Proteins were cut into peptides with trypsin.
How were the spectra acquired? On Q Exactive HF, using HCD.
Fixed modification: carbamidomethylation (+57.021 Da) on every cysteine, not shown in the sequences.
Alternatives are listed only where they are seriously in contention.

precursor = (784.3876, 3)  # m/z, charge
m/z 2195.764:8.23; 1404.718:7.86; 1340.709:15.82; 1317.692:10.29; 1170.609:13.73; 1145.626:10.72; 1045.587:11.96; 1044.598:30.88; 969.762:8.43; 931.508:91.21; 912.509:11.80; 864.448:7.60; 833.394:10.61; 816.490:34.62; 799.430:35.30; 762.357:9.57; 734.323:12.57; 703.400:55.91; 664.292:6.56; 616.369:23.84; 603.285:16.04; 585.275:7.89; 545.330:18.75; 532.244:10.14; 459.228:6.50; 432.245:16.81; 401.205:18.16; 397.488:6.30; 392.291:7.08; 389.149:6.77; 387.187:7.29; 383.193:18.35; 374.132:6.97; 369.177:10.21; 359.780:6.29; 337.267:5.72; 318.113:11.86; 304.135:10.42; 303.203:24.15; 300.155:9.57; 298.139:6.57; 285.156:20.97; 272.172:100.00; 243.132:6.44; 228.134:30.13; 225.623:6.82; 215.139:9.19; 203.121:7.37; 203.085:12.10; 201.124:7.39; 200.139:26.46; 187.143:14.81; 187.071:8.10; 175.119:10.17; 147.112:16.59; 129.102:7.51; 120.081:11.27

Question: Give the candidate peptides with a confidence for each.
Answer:
#1 ADLTMAMVNSGDTIDLSAIEGVK, firm, 99%

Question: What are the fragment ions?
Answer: {"y1-H2O": 129.10, "y1": 147.11, "b2": 187.07, "int LT-CO": 187.14, "int LS": 201.12, "int MA": 203.09, "int LT": 215.14, "int IE": 243.13, "b3": 300.16, "y3": 303.20, "int TMA": 304.14, "int NSGD": 374.13, "b4-H2O": 383.19, "int GDTI": 387.19, "b4": 401.21, "y4": 432.25, "b5": 532.24, "y5": 545.33, "b6-H2O": 585.28, "b6": 603.29, "y6": 616.37, "y7": 703.40, "b7": 734.32, "y8": 816.49, "b8": 833.39, "y9": 931.51, "y10": 1044.60, "y11": 1145.63, "y13": 1317.69, "y14": 1404.72}

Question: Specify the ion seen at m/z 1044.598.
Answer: That peak, m/z 1044.598, is y10: the last 10 residues (IDLSAIEGVK), charge 1+.

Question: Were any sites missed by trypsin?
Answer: Count: 0.

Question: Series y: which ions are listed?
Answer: y1, y3, y4, y5, y6, y7, y8, y9, y10, y11, y13 and y14.